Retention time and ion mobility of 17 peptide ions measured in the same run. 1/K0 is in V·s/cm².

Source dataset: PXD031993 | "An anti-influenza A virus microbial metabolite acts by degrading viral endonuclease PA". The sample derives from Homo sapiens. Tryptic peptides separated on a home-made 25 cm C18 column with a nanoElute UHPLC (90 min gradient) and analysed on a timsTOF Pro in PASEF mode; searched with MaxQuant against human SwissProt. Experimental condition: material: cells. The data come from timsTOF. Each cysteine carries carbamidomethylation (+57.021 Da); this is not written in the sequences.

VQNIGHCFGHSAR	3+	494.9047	9.2	0.818
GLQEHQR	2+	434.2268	1.9	0.785
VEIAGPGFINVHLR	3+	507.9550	57.3	0.834
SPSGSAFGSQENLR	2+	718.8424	21.7	1.009
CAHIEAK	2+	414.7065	5.2	0.808
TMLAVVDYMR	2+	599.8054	60.7	0.934
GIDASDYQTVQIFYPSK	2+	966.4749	61.1	1.142
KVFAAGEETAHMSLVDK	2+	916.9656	29.4	1.144
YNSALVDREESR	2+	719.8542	12.9	1.019
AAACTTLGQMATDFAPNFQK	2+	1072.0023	67.5	1.230
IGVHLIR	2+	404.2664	24.8	0.823
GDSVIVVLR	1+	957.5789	44.3	1.202
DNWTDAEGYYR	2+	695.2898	38.5	0.965
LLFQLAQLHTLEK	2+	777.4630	65.0	1.107
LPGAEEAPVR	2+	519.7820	20.5	0.847
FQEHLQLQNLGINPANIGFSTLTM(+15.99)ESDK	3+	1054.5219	77.6	1.088
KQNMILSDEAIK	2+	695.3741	28.0	0.991